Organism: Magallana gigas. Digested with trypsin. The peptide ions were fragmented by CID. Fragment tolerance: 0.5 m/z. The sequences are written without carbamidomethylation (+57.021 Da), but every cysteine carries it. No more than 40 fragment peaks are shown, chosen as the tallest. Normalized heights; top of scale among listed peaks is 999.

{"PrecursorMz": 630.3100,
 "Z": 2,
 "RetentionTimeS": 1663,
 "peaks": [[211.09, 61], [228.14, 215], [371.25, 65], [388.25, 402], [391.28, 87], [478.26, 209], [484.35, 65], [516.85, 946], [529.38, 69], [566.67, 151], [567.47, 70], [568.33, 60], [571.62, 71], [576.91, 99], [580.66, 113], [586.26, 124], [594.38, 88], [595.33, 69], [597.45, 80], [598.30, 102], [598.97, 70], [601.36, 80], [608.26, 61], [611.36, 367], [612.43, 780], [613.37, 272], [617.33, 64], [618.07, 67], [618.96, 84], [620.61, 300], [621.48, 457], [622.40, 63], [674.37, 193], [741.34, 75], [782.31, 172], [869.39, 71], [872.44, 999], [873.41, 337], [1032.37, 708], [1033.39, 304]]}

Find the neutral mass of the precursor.
The calculation (m/z − 1.00728) × 2 returns 1258.605 Da.

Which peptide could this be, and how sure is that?
VQCPTPVSPM[Oxidation]K
Confidence in the match: confident, 99%

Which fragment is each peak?
872.44 y8, 516.85 y9^2+, 1032.37 y9, 621.48 p-H2O^2+, 388.25 b3, 873.41 y8 13C, 1033.39 y9 13C, 228.14 b2, 478.26 y4, 674.37 y6, 782.31 b7, 586.26 b5, 580.66 y10^2+, 391.28 y3, 869.39 b8, 371.25 b3-NH3, 211.09 b2-NH3

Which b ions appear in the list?
b2, b3, b5, b7 and b8.

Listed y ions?
y3, y4, y6, y8, y9 and y10.